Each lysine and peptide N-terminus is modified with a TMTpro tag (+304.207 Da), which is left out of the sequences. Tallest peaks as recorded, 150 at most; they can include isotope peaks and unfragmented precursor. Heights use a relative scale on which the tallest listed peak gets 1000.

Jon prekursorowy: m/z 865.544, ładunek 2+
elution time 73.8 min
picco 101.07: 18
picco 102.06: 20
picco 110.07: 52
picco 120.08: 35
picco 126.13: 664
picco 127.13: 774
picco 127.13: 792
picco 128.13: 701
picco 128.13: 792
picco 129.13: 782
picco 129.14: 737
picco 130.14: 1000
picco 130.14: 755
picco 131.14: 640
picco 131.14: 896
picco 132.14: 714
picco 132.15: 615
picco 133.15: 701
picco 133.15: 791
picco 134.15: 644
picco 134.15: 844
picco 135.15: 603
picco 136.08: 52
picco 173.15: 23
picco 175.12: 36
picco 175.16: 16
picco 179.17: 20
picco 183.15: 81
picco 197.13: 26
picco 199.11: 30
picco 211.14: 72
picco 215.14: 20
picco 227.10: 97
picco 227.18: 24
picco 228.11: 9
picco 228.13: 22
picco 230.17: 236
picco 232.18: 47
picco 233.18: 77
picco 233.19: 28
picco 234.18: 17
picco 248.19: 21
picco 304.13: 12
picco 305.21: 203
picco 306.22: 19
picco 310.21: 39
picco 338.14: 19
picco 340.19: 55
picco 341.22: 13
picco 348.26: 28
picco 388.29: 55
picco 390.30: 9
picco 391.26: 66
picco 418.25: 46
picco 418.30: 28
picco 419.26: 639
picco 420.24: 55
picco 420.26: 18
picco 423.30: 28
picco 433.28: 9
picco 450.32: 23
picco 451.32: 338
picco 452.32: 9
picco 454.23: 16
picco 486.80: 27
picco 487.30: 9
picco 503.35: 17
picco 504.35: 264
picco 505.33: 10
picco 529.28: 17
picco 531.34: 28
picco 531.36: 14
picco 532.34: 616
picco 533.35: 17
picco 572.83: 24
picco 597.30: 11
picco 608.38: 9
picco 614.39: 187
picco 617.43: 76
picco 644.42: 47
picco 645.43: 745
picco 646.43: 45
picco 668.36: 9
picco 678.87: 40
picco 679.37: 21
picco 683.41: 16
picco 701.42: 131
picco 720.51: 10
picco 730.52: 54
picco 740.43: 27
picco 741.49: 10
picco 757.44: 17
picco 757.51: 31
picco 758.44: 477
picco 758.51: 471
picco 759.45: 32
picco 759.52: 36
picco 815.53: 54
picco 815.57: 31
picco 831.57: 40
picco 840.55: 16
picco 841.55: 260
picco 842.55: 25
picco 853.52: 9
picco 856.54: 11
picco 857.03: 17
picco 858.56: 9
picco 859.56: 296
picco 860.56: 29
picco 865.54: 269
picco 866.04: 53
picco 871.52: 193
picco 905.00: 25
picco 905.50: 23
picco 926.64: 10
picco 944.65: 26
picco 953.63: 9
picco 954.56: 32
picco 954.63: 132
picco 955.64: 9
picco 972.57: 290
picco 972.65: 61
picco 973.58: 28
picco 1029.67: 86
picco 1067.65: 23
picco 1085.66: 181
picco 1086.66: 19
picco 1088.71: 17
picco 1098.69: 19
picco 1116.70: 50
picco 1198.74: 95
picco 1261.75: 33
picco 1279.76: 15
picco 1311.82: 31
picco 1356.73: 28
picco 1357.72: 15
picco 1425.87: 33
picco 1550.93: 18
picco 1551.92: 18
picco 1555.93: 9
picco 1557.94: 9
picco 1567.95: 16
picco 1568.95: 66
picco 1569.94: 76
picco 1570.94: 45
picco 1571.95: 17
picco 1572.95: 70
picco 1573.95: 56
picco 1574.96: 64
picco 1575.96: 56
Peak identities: 126.13 -> reporter, 127.13 -> reporter, 127.13 -> reporter, 128.13 -> reporter, 128.13 -> reporter, 129.13 -> reporter, 129.14 -> reporter, 130.14 -> reporter, 130.14 -> reporter, 131.14 -> reporter, 131.14 -> reporter, 132.14 -> reporter, 132.15 -> reporter, 133.15 -> reporter, 133.15 -> reporter, 134.15 -> reporter, 134.15 -> reporter, 135.15 -> reporter, 136.08 -> imm Y, 197.13 -> internal LT-H2O, 215.14 -> internal LT, 227.18 -> internal IL, 305.21 -> cleaved tag, 306.22 -> cleaved tag iso1, 391.26 -> a1, 419.26 -> b1, 420.26 -> b1 iso1, 451.32 -> y1, 452.32 -> y1 iso1, 504.35 -> a2, 532.34 -> b2, 533.35 -> b2 iso1, 614.39 -> y2, 617.43 -> a3, 645.43 -> b3, 646.43 -> b3 iso1, 683.41 -> y3-H2O, 701.42 -> y3, 730.52 -> a4, 740.43 -> y4-H2O, 741.49 -> b4-NH3, 758.44 -> y4, 758.51 -> b4, 759.45 -> y4 iso1, 759.52 -> b4 iso1, 831.57 -> a5, 841.55 -> b5-H2O, 842.55 -> b5-H2O iso1, 853.52 -> y5-H2O, 856.54 -> prec-H2O^2+, 857.03 -> prec-NH3^2+, 859.56 -> b5, 860.56 -> b5 iso1, 865.54 -> prec^2+, 866.04 -> prec^2+ iso1, 871.52 -> y5, 944.65 -> a6, 954.56 -> y6-H2O, 954.63 -> b6-H2O, 955.64 -> b6-H2O iso1, 972.57 -> y6, 972.65 -> b6, 973.58 -> y6 iso1, 1029.67 -> b7, 1067.65 -> y7-H2O, 1085.66 -> y7, 1086.66 -> y7 iso1, 1088.71 -> a8, 1098.69 -> b8-H2O, 1116.70 -> b8, 1198.74 -> y8, 1261.75 -> b9-H2O, 1279.76 -> b9, 1311.82 -> y9
What it could be:
1) NILLTIGSYK - almost certain
Molecular formula: C68[13C]14H138N14[15N]4O21
Backbone bonds with an ion: 9 of 9
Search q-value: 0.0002
Protein match: Multifunctional protein CAD (Cad, B2RQC6)
Organism: Mus musculus
Order not shown by the fragments: none

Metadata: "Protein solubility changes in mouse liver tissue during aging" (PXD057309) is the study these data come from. The sample was prepared from Mus musculus. The study examines how protein solubility changes in mouse liver with age, profiling soluble and insoluble (insolubilome) protein fractions. Liver tissue fractions from mice of different ages were TMT 18-plex labelled, pooled and fractionated, so each run holds all conditions. Experimental condition: run type: fraction series; material: liver; fraction: 22. Digestion protease: trypsin. Data were collected with HCD fragmentation on Orbitrap Exploris 480.